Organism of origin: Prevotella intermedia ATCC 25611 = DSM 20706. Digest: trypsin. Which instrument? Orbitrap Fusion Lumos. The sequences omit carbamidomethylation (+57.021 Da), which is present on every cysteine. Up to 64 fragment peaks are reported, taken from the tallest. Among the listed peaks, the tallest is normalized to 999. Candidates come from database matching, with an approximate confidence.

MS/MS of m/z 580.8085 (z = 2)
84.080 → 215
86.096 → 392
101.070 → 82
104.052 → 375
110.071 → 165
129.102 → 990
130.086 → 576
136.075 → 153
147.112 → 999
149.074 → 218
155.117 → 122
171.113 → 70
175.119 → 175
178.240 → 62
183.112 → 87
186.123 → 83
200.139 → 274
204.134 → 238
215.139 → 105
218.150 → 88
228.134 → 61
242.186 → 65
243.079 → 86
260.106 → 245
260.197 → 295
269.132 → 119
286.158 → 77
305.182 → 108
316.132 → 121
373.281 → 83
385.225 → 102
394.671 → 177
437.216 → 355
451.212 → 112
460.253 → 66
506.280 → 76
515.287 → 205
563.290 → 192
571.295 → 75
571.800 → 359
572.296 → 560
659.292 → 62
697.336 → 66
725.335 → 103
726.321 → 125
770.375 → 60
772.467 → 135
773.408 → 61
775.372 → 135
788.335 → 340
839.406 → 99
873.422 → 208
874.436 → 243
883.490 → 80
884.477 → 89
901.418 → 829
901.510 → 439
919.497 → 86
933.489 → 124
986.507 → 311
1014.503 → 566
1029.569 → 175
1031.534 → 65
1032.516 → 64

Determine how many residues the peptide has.
9 residues long.

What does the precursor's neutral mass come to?
1159.602 Da, i.e. (m/z − 1.00728) × 2.

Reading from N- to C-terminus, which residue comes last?
Lysine, K.

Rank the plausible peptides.
1. MQENRELIK (99%)

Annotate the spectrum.
147.11 [y1]; 260.20 [y2]; 373.28 [y3]; 772.47 [y6]; 901.51 [y7]; 1029.57 [y8]; 515.29 [y8++]; 260.11 [b2]; 659.29 [b5]; 788.34 [b6]; 394.67 [b6++]; 901.42 [b7]; 451.21 [b7++]; 1014.50 [b8]; 129.10 [y1-H2O]; 130.09 [y1-NH3]; 242.19 [y2-H2O]; 883.49 [y7-H2O]; 884.48 [y7-NH3]; 506.28 [y8-H2O++]; 243.08 [b2-NH3]; 873.42 [a7]; 986.51 [a8]; 571.80 [parent-H2O++]; 572.30 [parent-NH3++]; 84.08 [imm K-NH3]; 86.10 [imm L/I]; 101.07 [imm Q]; 104.05 [imm M]

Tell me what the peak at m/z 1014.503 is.
Ion b8 is the peak at m/z 1014.503: the first 8 residues (MQENRELI), charge 1+.

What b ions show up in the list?
b2, b5, b6, b7 and b8.